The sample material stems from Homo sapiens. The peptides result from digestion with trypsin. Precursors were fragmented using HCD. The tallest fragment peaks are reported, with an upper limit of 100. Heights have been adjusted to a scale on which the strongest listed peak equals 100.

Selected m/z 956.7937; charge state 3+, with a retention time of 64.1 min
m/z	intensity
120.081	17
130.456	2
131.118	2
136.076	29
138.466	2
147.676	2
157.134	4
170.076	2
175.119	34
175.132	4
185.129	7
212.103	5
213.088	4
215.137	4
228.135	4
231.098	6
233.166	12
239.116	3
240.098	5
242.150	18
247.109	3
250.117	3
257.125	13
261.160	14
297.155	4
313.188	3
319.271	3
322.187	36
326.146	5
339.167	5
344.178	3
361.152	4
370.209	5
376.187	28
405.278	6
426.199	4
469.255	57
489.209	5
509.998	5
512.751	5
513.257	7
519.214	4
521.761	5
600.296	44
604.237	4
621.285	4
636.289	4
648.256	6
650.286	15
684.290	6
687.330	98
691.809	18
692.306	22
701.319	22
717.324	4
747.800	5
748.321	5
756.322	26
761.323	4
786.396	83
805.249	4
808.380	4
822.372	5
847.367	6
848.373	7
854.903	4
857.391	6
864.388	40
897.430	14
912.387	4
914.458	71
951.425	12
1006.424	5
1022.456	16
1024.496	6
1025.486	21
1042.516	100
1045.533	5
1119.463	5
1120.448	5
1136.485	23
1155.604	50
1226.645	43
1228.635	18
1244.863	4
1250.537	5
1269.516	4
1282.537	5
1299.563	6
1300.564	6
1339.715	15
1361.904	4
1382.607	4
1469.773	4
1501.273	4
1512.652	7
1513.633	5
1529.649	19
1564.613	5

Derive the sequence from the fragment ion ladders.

The 3+ precursor ion, m/z 956.7937, has neutral mass 2867.359 Da.

y ladder, starting at 19.018 for water plus a proton, read from the C-terminus:
y1 175.119: +156.101 = R
y2 322.187: +147.068 = F
y3 469.255: +147.068 = F
y4 600.296: +131.041 = M
y5 687.330: +87.034 = S
y6 786.396: +99.066 = V
y7 914.458: +128.062 = Q
y8 1042.516: +128.058 = Q
y9 1155.604: +113.088 = L/I
y10 1226.645: +71.041 = A
y11 1339.715: +113.070 = L/I
From the last y ion up to MH+: 1528.65 = a gap that this step does not resolve

Start at 1.007 (a proton) and follow the b series from the N-terminus:
b2 261.160: +260.153 = possibly F + L/I (order not shown)
b3 376.187: +115.027 = D
b(n) 701.319: +325.132 = a gap that this step does not resolve
b(n) 864.388: +163.069 = Y
b(n) 951.425: +87.037 = S
b(n) 1022.456: +71.031 = A
b(n) 1136.485: +114.029 = N
b(n) 1299.563: +163.078 = Y
b(n) 1529.649: +230.086 = possibly E + T (order not shown)

Combined: <gap 260.153>D<gap 325.132>YSANY<gap 230.086>LALQQVSMFFR. These steps give only the mass of each gap. Leu and Ile weigh the same, so both are written L.

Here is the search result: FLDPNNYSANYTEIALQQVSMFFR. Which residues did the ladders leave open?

Gap 260.153 -> FL (260.152)
Gap 325.132 -> PNN (325.139)
Gap 230.086 -> TE (230.090)
Peptide mass: 2867.359 Da (calculated).

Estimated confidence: 99%
Marked peaks:
mz,ion
120.081,immonium F
136.076,immonium Y
157.134,int IA-CO
175.119,y1
185.129,int IA
212.103,int PN
213.088,int DP
228.135,int QV
231.098,int TE
233.166,a2
242.150,int LQ
257.125,int QQ
261.160,b2
313.188,int ALQ
322.187,y2
326.146,int PNN
344.178,int TEI
370.209,int LQQ
376.187,b3
469.255,y3
489.209,int PNNY
512.751,y8-H2O(2+)
513.257,y8-H2O(2+) M+1
521.761,y8(2+)
600.296,y4
684.290,b6-NH3
687.330,y5
701.319,b6
786.396,y6
847.367,b7-NH3
848.373,b7-NH3 M+1
864.388,b7
897.430,y7-NH3
914.458,y7
951.425,b8
1022.456,b9
1024.496,y8-H2O
1025.486,y8-NH3
1042.516,y8
1119.463,b10-NH3
1136.485,b10
1155.604,y9
1226.645,y10
1282.537,b11-NH3
1299.563,b11
1300.564,b11 M+1
1339.715,y11
1382.607,b12-H2O
1529.649,b13